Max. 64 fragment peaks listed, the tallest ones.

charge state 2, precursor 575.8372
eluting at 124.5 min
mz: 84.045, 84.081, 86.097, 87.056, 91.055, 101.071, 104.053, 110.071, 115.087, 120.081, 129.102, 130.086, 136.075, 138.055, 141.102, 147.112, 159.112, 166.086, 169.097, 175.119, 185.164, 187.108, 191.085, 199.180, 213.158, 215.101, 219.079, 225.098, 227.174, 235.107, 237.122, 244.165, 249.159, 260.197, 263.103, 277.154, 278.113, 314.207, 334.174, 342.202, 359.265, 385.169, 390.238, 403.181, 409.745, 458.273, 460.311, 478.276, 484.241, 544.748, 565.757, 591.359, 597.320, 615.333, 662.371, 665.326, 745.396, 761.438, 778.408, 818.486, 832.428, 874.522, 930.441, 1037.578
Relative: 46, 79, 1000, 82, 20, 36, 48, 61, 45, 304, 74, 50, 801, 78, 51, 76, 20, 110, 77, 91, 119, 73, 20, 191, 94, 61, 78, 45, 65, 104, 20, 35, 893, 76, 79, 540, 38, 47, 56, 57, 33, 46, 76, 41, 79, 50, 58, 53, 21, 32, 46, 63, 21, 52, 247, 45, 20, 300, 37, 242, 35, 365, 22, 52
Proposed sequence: LYLVSDTVLK (confidence 99%)
Formula: C54H91N11O16
Bond coverage: 8 of 9
Protein match: THO complex subunit 2 (THOC2, Q8NI27)
Protein positions: 115-124
Stretches of unproven order: S5-D6
Identified fragments: 147.112 y1, 260.197 y2, 359.265 y3, 460.311 y4, 662.371 y6, 761.438 y7, 874.522 y8, 1037.578 y9, 277.154 b2, 390.238 b3, 129.102 y1-H2O, 130.086 y1-NH3, 249.159 a2, 159.112 int. VS-CO, 169.097 int. VS-H2O, 185.164 int. LV-CO, 187.108 int. VS, 213.158 int. LV, 314.207 int. TVL, 403.181 int. VSDT, 84.081 imm(K-NH3), 86.097 imm(L/I), 136.075 imm(Y)

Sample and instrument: Sample: Homo sapiens. Fragment ions were generated by HCD.